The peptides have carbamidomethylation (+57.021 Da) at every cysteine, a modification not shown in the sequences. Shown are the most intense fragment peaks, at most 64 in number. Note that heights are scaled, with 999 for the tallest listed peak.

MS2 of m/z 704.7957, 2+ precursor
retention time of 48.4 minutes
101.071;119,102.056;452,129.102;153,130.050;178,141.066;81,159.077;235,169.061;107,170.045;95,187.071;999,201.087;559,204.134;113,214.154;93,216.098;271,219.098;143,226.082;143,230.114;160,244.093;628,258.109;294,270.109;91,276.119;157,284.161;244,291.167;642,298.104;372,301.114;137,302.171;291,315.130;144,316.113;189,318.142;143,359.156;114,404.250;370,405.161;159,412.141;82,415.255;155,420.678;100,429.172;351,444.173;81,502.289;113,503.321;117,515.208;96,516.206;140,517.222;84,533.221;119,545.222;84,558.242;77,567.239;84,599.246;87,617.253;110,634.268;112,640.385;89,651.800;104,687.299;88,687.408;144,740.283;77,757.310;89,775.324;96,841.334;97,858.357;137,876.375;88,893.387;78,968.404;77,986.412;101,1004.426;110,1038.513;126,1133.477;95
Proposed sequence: NEGQSTGTTQEGEA
Certainty: confident, 99%
PTMs: none
Calculated mass: 1407.5750 Da
Explained intensity: 50%
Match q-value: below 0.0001
Measured neutral mass: 1407.577 Da
Residues the ladder does not order: N1-E2, G7-T8, E13-A14
Assignments:
immonium Q 101.071
immonium E 102.056
y2-18 201.087
a2 216.098
y2 219.098
b2-18 226.082
b2 244.093
y3-18 258.109
y3 276.119
int(EGE-18) 298.104
b3 301.114
int(EGQ) 315.130
int(EGE) 316.113
int(TQE) 359.156
y4 405.161
b4 429.172
int(QEGE) 444.173
y5-18 515.208
b5 516.206
y5 533.221
b6-18 599.246
b6 617.253
y6 634.268
b8-18 757.310
b8 775.324
b9-18 858.357
b9 876.375
y9 893.387
b10-18 986.412
b10 1004.426
b11 1133.477

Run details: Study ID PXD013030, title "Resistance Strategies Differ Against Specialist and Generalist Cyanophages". Conditions of this sample: organism: Synechococcus; treatment: cyanophage infection. For digestion, trypsin was used. Instrument and fragmentation method: Q Exactive, HCD.